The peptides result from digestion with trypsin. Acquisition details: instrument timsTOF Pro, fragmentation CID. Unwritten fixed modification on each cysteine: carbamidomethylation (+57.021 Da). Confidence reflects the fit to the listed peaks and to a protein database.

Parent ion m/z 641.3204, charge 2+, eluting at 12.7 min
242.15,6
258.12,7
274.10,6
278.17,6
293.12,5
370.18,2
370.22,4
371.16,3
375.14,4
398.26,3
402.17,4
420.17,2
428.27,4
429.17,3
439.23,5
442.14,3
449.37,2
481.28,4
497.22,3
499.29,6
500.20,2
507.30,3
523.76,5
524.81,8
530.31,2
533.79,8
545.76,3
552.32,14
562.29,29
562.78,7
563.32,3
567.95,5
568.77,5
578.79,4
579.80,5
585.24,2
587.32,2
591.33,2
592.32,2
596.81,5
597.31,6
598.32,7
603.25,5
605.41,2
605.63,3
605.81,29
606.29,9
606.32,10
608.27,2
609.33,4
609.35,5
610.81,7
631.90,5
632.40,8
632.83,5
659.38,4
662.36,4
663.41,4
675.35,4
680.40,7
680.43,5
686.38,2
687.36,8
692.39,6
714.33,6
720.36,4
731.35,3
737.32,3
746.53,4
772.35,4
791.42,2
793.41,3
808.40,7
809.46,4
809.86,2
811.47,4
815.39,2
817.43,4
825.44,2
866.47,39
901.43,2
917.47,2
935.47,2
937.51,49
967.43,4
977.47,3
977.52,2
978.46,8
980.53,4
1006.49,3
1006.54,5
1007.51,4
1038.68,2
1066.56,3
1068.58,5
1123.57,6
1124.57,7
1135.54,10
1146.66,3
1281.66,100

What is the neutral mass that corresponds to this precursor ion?
Neutral mass: 1280.626 Da; formula: (m/z − 1.00728) × 2.

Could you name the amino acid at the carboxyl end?
Lysine, i.e. K.

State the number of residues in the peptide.
Peptide length = 12 residues.

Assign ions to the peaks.
  1281.66 precursor
  937.51 y8
  866.47 y7
  605.81 y11++
  562.29 y10++
  552.32 y4
  1135.54 b11
  533.79 y9++
  1124.57 y10 isotope
  680.40 y5
  1123.57 y10
  274.10 SGE internal
  439.23 y3
  596.81 y11-H2O++
  632.83 precursor-NH3++
  809.46 y6
  1006.49 b10
  1066.56 y9
  791.42 y6-H2O

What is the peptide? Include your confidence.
{"ASGEAGEKLYEK": "99%"}

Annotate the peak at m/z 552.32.
For m/z 552.32, the assignment is y4: the last 4 residues (LYEK), charge 1+.